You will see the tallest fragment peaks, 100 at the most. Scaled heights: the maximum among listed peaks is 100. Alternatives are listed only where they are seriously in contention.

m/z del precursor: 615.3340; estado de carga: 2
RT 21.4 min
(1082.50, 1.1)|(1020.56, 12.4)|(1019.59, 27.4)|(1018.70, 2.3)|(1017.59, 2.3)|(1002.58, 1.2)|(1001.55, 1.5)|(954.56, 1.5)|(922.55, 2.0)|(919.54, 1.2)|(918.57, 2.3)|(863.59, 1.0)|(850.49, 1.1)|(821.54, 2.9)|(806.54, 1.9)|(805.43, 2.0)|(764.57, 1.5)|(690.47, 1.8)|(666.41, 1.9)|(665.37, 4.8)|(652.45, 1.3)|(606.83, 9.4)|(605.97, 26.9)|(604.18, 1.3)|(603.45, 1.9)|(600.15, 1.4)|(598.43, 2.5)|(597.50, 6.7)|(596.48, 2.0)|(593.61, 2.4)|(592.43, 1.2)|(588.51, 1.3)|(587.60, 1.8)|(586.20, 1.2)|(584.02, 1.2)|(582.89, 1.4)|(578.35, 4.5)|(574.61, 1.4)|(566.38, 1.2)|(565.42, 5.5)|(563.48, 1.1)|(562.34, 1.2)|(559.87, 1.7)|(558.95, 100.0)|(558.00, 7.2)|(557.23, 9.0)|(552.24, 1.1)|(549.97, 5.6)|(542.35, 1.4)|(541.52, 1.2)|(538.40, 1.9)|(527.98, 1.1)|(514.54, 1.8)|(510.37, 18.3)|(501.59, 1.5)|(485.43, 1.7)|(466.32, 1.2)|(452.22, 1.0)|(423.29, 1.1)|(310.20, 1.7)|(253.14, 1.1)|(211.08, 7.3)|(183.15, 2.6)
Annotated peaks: y11(2+) (558.95); y10 (1019.59); y10(2+) (510.37); y10 13C (1020.56); b2 (211.08); y11-H2O(2+) (549.97); b6 (565.42); y6 (665.37); y5 (578.35); y8 (821.54); a2 (183.15); y9 (922.55); y6 13C (666.41); b6 13C (566.38)
Proposed peptide: IPPTGVSGAQFR
Assignment confidence: 99%
Close rivals: n/a
Modifications: none
Elemental formula: C55H88N16O16
Calculated monoisotopic mass: 1228.6564 Da
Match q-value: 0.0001
Species: Trypanosoma brucei
Neutral mass: 1228.653 Da
Stretches of unproven order: G5-V6, G8-R12

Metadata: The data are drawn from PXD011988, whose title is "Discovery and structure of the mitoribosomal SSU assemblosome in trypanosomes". The sample derives from Trypanosoma brucei brucei TREU927. Sample conditions: strain: TREU927; material: affinity-purified mitoribosomal small subunit assembly intermediate. Digestion was done with trypsin. The mass spectrometer was LTQ Orbitrap Elite. The fragment scans are low resolution (about ±0.5 m/z).